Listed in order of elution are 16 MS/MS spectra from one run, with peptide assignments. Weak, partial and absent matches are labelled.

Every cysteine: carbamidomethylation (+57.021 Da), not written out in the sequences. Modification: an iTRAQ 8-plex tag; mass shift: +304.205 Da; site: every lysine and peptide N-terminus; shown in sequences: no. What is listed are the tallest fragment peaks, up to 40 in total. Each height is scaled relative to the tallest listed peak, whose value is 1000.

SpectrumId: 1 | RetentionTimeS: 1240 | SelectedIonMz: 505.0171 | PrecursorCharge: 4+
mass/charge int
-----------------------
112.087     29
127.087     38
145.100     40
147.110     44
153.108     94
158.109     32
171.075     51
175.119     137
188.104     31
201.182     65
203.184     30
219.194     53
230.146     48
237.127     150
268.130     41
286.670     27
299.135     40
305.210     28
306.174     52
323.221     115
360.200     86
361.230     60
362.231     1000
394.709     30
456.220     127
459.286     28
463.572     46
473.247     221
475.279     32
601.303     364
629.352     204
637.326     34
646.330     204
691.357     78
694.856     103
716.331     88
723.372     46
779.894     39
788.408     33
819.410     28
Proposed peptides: no peptide assigned

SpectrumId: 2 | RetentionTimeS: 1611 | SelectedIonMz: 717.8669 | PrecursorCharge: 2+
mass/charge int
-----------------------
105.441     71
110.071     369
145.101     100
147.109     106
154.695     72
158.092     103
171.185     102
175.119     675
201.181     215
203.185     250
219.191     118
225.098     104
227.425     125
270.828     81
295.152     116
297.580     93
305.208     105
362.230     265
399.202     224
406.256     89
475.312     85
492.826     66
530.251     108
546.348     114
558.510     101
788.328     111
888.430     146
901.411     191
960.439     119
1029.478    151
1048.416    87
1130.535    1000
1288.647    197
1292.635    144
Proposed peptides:
* TQLEEMSHR (90%)
Fragment assignments: 175.119 y1, 399.202 y3, 530.251 y4, 788.328 y6, 901.411 y7, 1029.478 y8, 406.256 b1, 158.092 y1-NH3, 295.152 y2-NH3, 110.071 imm(H), 305.208 intact tag

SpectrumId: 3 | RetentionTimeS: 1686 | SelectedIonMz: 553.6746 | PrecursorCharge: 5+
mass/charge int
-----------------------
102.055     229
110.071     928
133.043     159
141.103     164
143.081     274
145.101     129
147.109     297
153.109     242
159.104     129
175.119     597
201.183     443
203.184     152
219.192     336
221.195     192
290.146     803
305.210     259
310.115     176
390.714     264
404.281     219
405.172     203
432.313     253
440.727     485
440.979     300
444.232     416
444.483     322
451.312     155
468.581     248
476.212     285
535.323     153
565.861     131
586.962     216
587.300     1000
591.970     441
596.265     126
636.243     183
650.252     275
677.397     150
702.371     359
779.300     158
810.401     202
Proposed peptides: no peptide assigned

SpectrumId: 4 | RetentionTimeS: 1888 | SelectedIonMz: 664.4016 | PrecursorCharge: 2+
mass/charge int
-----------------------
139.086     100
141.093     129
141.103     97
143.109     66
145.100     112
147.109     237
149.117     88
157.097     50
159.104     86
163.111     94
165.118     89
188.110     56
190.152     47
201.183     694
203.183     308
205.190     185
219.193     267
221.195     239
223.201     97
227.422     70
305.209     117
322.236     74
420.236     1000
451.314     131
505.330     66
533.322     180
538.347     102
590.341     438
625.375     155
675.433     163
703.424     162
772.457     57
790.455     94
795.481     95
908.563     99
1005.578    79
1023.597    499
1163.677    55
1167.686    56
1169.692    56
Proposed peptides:
* DLGLSSK (85%)
* DIGISSK (10%)
These differ only by I and L, which have the same mass.
Fragment assignments for the leading candidate: 451.314 y1, 538.347 y2, 625.375 y3, 795.481 y5, 908.563 y6, 420.236 b1, 533.322 b2, 590.341 b3, 703.424 b4, 790.455 b5, 505.330 a2, 675.433 a4, 305.209 intact tag

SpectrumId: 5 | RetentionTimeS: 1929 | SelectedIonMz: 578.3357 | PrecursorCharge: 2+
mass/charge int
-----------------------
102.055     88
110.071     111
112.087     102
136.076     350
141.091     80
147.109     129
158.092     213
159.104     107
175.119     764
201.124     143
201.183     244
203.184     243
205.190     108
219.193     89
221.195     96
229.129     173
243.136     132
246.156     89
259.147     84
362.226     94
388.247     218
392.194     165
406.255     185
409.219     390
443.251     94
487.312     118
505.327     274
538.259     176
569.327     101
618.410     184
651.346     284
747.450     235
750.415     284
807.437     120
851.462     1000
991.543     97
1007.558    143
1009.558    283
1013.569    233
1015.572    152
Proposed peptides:
* TVIEYAR (95%)
Fragment assignments: 175.119 y1, 246.156 y2, 409.219 y3, 538.259 y4, 651.346 y5, 750.415 y6, 406.255 b1, 505.327 b2, 618.410 b3, 747.450 b4, 158.092 y1-NH3, 229.129 y2-NH3, 392.194 y3-NH3, 487.312 b2-H2O, 569.327 precursor-H2O 2+, 243.136 int. IE, 102.055 imm(E), 112.087 imm(R-NH3), 136.076 imm(Y)

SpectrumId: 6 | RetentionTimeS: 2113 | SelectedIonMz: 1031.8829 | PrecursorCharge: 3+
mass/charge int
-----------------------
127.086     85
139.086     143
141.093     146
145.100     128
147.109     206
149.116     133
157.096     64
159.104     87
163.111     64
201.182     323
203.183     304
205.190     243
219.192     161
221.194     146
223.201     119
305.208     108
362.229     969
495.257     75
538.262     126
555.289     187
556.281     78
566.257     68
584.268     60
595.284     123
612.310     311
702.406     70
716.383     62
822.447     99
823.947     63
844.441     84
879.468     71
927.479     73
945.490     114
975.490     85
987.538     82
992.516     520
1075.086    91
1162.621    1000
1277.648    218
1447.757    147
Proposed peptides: unassigned

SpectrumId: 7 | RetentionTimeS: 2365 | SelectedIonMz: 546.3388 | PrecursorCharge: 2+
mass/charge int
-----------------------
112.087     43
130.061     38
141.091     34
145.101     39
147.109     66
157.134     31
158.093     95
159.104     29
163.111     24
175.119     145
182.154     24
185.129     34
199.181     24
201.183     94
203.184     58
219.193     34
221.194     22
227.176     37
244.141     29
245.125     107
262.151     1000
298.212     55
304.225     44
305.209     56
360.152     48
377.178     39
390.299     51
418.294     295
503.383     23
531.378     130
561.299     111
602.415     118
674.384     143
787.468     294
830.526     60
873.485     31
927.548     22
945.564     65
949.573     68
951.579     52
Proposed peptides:
* LLEGLSR (25%)
Fragment assignments: 175.119 y1, 262.151 y2, 561.299 y5, 674.384 y6, 418.294 b1, 531.378 b2, 830.526 b5, 158.093 y1-NH3, 244.141 y2-H2O, 245.125 y2-NH3, 390.299 a1, 503.383 a2, 112.087 imm(R-NH3)

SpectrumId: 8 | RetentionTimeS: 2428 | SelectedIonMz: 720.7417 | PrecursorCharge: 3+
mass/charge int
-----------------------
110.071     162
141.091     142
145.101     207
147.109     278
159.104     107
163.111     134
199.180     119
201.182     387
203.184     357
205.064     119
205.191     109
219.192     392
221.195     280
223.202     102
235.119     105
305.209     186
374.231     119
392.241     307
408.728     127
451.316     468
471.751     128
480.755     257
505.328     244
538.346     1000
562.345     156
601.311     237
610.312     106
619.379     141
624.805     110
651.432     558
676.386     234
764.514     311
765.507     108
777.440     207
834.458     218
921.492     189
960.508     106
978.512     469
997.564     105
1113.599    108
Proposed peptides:
* SRVQIGVVGGSDYSK (25%)
* PADSQDVHELLLSK (20%)
More than one sequence is compatible with the scan.
Fragment assignments for the leading candidate: 451.316 y1, 538.346 y2, 408.728 y4 2+, 960.508 y6, 480.755 y6 2+, 392.241 b1, 471.751 y6-H2O 2+

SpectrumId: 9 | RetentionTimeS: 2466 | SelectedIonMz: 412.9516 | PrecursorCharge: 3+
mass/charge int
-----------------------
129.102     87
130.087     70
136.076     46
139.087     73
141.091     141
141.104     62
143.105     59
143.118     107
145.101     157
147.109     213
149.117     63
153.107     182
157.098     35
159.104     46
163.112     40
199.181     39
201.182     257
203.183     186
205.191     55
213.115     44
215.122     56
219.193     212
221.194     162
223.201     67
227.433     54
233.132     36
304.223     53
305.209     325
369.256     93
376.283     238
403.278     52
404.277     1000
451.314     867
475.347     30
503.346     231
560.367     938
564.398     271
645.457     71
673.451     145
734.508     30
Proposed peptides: no confident match

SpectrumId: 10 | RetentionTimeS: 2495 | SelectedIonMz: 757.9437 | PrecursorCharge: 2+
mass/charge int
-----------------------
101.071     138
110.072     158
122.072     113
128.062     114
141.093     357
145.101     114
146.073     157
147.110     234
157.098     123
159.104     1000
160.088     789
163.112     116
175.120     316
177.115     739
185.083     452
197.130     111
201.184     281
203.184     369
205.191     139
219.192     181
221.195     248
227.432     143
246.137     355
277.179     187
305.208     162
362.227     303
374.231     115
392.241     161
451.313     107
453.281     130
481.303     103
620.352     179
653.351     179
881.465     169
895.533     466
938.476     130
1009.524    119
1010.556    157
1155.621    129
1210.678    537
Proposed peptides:
* SLDAGSPLPVVR (80%)
Fragment assignments: 175.120 y1, 895.533 y9, 1010.556 y10, 392.241 b1, 620.352 b3, 453.281 y4-NH3, 305.208 intact tag

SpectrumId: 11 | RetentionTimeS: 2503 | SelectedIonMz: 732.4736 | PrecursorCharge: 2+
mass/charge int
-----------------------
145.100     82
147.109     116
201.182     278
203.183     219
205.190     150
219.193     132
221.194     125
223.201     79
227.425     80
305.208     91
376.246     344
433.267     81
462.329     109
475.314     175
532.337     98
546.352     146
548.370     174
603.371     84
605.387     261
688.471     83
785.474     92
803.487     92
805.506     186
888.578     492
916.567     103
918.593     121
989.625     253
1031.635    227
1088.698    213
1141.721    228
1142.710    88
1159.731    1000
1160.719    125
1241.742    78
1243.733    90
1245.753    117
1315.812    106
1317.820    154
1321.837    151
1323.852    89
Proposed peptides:
* LQLGSIPK (70%)
Fragment assignments: 548.370 y2, 805.506 y5, 918.593 y6, 546.352 b2, 803.487 b5, 916.567 b6, 785.474 b5-H2O, 888.578 a6

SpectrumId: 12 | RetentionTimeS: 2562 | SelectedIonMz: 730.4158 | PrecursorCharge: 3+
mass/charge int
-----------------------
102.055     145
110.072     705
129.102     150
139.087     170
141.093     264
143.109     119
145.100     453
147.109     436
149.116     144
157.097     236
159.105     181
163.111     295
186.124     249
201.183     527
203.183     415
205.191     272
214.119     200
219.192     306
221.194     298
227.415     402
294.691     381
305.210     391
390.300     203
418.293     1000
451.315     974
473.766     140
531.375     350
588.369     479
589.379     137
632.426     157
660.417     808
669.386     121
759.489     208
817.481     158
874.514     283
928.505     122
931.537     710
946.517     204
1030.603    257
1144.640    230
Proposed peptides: no confident match

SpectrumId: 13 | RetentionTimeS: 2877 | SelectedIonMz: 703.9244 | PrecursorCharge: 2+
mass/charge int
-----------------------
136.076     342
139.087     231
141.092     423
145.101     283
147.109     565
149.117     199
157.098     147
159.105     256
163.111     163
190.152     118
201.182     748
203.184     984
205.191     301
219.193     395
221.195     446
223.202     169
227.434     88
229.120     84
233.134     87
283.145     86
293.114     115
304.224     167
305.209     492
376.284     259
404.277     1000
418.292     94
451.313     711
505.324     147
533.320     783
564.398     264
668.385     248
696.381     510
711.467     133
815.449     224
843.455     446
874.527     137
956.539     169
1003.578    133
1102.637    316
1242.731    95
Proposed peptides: none found

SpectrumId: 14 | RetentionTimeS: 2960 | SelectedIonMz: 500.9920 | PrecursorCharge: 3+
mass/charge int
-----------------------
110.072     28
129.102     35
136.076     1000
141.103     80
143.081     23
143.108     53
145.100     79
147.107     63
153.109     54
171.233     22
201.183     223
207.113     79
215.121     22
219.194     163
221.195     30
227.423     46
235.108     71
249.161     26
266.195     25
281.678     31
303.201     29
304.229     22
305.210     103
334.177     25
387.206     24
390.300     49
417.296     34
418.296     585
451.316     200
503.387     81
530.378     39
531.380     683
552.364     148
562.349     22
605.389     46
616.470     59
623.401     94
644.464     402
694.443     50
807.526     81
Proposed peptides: no confident match

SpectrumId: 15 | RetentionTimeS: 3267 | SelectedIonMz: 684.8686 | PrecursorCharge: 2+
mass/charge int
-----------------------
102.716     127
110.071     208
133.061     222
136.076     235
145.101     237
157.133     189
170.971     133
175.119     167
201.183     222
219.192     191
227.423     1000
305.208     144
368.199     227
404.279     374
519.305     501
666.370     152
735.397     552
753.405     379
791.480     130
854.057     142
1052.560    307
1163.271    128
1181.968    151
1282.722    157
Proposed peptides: no peptide assigned

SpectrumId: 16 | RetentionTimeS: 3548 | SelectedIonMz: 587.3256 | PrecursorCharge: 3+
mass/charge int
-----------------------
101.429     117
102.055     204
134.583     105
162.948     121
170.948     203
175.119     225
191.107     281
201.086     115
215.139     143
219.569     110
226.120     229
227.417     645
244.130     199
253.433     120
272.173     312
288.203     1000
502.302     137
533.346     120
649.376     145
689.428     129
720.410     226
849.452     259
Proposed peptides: no confident match

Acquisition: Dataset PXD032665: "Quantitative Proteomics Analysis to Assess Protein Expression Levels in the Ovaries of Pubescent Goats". The sample was prepared from Capra hircus. Conditions of this sample: strain: Anhui white goat; material: ovary; itraq mix: prepubertal and pubertal ovaries. Digested with trypsin. MS/MS acquired on Q Exactive HF.